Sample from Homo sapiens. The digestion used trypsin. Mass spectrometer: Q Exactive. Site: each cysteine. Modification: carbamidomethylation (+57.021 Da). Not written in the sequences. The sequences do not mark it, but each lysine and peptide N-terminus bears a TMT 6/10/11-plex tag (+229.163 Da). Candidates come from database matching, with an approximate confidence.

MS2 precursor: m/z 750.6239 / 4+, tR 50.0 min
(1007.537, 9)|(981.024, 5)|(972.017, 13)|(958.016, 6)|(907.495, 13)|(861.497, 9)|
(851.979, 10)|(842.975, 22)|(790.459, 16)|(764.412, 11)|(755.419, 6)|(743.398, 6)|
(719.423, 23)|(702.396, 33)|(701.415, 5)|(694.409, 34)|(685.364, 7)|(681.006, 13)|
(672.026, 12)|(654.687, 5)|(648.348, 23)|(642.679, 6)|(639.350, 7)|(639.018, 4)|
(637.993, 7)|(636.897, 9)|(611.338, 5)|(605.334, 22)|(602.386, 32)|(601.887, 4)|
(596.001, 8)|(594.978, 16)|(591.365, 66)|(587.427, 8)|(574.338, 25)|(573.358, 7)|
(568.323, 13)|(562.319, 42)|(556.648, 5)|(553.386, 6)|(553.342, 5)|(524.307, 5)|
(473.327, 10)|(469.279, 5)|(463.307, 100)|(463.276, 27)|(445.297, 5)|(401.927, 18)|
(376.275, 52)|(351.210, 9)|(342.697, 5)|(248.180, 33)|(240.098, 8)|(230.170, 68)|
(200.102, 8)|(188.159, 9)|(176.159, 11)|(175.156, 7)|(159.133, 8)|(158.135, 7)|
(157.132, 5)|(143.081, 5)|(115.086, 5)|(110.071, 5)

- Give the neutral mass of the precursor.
  From (m/z − 1.00728) × 4 we get 2998.466 Da.

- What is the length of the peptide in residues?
  Its length is 18 residues.

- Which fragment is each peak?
  376.275 y(1) | 463.307 y(2) | 591.365 y(3) | 719.423 y(4) | 790.459 y(5) | 861.497 y(6) | 587.427 b(1) | 602.386 b(5)++ | 401.927 b(5)+++ | 743.398 b(7)++ | 445.297 y(2)-H2O | 573.358 y(3)-H2O | 574.338 y(3)-NH3 | 701.415 y(4)-H2O | 702.396 y(4)-NH3 | 351.210 y(4)-H2O++ | 636.897 b(6)-H3PO4++ | 694.409 b(7)-H3PO4++ | 115.086 AA-CO internal | 143.081 AA internal | 200.102 AQ internal | 230.170 intact tag

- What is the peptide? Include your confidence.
  1) KSKGDS(ph)DIS(ph)DEEAAQQSK [fairly confident, 95%]
2) KS(ph)KGDSDIS(ph)DEEAAQQSK [doubtful, 5%]

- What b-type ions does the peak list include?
  b1, b5 and b7.

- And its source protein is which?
  Zinc finger CCCH domain-containing protein 13 (ZC3H13, Q5T200), residues 1009 to 1026.

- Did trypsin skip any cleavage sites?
  Yes: after K1 and K3 (2 in all).